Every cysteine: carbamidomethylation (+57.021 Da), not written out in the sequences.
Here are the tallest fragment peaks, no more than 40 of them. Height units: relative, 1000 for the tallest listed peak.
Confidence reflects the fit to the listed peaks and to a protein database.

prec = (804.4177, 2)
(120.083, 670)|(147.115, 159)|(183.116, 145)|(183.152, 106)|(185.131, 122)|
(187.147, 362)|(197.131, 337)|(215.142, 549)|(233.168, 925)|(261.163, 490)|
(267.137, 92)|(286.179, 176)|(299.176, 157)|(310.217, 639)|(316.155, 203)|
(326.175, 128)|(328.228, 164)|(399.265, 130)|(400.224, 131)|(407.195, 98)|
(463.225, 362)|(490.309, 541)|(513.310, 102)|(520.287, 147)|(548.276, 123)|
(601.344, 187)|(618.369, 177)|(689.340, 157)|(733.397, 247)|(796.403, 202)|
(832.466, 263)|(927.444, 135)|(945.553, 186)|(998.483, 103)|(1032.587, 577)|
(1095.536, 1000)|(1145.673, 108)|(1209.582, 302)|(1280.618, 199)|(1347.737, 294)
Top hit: ITLANPAMFELMEK, probability 90%
PTMs: none
Theoretical neutral mass: 1606.8099 Da
Precursor error: +6.8 ppm
Share of listed intensity explained: 54%
Cleavages seen: 9 of 13
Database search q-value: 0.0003
Protein match: histidine kinase (BTBSAS_70073, A0A1D2LG12)
Protein positions: 275-288
Species: Brochothrix thermosphacta
Observed mass: 1606.821 Da
Fragment ions:
120.083 immonium F
147.115 y1
185.131 internal LA
187.147 a2
197.131 b2-18
215.142 b2
286.179 internal TLA
299.176 internal LAN
310.217 b3-18
328.228 b3
399.265 b4
400.224 internal TLAN
513.310 b5
520.287 y4
548.276 y9^2
689.340 internal PAMFEL
796.403 y6
927.444 y7
998.483 y8
1095.536 y9
1209.582 y10
1280.618 y11
Likely also present: FLSDISLVDQPFVK [z=2] - b2 261.163, b4 463.225, y4 490.309, y5 618.369, y6 733.397, y7 832.466, y8 945.553, y9 1032.587, y10 1145.673, y12 1347.737

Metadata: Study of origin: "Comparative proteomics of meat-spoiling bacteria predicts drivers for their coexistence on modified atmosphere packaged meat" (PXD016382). Experimental condition: material: bacterial cells; medium: meat simulation medium; time: exponential growth phase. The proteins had been digested by trypsin. Spectra from Q Exactive HF-X, fragmentation method HCD.